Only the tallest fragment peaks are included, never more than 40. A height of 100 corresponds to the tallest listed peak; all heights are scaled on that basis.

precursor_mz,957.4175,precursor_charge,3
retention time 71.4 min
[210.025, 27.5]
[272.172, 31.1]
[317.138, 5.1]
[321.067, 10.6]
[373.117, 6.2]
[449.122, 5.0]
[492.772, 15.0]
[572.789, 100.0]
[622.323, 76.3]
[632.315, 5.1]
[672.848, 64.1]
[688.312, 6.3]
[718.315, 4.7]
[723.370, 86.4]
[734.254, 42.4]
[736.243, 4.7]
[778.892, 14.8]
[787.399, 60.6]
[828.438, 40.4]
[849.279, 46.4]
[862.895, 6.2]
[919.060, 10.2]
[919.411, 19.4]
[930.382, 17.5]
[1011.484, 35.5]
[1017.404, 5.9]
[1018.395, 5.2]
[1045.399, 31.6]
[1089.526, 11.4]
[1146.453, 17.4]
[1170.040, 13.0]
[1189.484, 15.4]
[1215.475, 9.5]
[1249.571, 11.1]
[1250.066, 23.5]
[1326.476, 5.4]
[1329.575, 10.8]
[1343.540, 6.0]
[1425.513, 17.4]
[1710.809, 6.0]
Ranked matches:
1. DPC[+57.0215]C[+57.0215]C[+57.0215]RPVTC[+47.9847]QTTVC[+57.0215]RPVTC[+57.0215]VPR - fairly confident
Mods: carbamidomethylation on C3, carbamidomethylation on C4, carbamidomethylation on C5, trioxidation on C10, carbamidomethylation on C15 and carbamidomethylation on C20
Matched intensity: 81%
Backbone bonds with an ion: 15 of 22
Measured neutral mass: 2869.231 Da
Annotated peaks: 272.17 y2, 317.14 internal-C[+57.0215]R, 321.07 internal-C[+57.0215]C[+57.0215], 373.12 b3, 492.77 y8^2+, 572.79 y9^2+, 622.32 y10^2+, 632.32 y5, 672.85 y11^2+, 723.37 y12^2+, 734.25 internal-PC[+57.0215]C[+57.0215]C[+57.0215]R, 778.89 y13-17^2+, 787.40 y13^2+, 828.44 y7, 849.28 b6, 862.90 y14^2+, 1011.48 y17^2+, 1017.40 a8, 1045.40 b8, 1089.53 y18^2+, 1146.45 b9, 1249.57 y20^2+, 1250.07 y20^2+ iso1, 1329.58 y21^2+

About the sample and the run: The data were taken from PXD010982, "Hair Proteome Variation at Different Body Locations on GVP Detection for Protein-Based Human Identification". Organism: Homo sapiens. Protease used: trypsin. The fragmentation method was HCD, and the measurements were made on Q Exactive.